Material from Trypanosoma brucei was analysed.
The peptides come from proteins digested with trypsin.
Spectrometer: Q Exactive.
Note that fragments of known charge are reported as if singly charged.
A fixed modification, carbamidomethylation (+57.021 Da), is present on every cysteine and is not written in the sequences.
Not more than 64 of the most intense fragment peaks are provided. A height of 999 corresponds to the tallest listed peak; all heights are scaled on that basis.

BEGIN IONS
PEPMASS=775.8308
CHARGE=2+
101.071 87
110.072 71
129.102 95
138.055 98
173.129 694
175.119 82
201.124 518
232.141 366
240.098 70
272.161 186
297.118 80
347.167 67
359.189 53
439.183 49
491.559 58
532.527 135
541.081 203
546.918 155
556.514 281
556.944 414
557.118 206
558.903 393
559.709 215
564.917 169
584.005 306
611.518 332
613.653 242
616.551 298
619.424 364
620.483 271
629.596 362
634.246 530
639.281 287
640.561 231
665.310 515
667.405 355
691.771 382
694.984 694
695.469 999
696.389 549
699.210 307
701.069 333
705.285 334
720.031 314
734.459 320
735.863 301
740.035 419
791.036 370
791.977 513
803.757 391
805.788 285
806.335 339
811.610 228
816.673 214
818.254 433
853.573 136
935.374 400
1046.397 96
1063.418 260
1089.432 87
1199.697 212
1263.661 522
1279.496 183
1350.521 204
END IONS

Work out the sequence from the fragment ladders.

Precursor m/z = 775.8308, charge = 2+, neutral mass = 1549.647 Da.

y ions, from the C-terminus, starting at water plus a proton (19.018):
y1 175.119: +156.101 = R
y2 232.141: +57.022 = G
y3 347.167: +115.026 = D
y? 634.246: +287.079 = a gap, not read here
y? 705.285: +71.039 = A
y? 806.335: +101.050 = T
y? 935.374: +129.039 = E
y? 1063.418: +128.044 = Q
y? 1279.496: +216.078 = perhaps D + T, or E + S (order unknown)
y? 1350.521: +71.025 = A
What is left from the last y ion to MH+: 200.13 = perhaps L/I + S, or T + V (order unknown)

Here is the b series, read from the N-terminus and starting from a proton (1.007):
b2 201.124: +200.117 = perhaps L/I + S, or T + V (order unknown)
b3 272.161: +71.037 = A
b4 359.189: +87.028 = S

Across the two ladders, b 359.189 to the complement of y 1063.418: 129.05 = E

These singly charged ions give only part of the sequence: (200.117 Da)ASEQETA(287.079 Da)DGR.

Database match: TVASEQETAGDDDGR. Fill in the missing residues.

Gap 200.117 -> TV (200.116)
Gap 287.079 -> GDD (287.075)
The peptide's calculated mass is 1549.649 Da.

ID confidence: confident, 99%
Ions assigned: 101.071: imm Q, 173.129: a2, 175.119: y1, 201.124: b2, 232.141: y2, 272.161: b3, 347.167: y3, 359.189: b4, 634.246: y6, 705.285: y7, 806.335: y8, 935.374: y9, 1046.397: y10-NH3, 1063.418: y10, 1279.496: y12, 1350.521: y13